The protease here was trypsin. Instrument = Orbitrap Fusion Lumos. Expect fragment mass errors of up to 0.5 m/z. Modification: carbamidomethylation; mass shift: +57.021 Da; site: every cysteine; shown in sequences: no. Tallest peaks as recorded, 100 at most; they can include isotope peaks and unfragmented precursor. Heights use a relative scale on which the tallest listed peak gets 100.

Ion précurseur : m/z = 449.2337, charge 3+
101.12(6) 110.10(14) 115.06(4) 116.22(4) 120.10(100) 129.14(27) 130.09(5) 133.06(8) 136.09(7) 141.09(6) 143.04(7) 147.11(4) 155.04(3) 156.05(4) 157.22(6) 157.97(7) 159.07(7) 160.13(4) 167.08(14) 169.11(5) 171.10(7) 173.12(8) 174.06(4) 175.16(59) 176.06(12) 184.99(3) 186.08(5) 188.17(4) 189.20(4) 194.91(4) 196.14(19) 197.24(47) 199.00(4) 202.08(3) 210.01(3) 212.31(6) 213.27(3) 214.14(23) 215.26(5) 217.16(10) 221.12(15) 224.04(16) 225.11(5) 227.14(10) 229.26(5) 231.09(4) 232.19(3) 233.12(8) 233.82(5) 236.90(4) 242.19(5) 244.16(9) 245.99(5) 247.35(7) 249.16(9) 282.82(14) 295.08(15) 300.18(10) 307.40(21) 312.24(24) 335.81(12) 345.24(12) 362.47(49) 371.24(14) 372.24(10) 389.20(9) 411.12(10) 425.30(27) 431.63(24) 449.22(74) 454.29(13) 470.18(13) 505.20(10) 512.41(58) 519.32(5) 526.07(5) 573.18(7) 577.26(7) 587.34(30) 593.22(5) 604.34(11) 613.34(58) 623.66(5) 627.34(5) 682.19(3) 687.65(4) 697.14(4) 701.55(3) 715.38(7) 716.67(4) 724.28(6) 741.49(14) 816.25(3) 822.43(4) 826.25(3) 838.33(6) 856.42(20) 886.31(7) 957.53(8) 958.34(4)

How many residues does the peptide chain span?
Number of residues: 11.

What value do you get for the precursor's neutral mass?
Computed: 1344.679 Da. Method: (m/z − 1.00728) × 3.

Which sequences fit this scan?
QLFTDQTSIHR
Estimated confidence: secure, 99%

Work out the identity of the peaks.
  101.12 a1
  110.10 imm. H
  120.10 imm. F
  175.16 y1
  214.14 a2
  242.19 b2
  307.40 y5^2
  312.24 y2
  362.47 y6-H2O^2
  371.24 y6^2 or b3-H2O
  389.20 b3
  425.30 y3
  512.41 y4
  587.34 b5-H2O
  613.34 y5
  715.38 b6-H2O
  741.49 y6
  856.42 y7
  957.53 y8
  958.34 y8 iso1

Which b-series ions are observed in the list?
b2 and b3.

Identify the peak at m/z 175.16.
m/z 175.16 is due to y1, that is, the last residue (R), charge 1+.

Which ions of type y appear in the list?
y1, y2, y3, y4, y5, y6, y7 and y8.

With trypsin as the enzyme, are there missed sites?
There are none.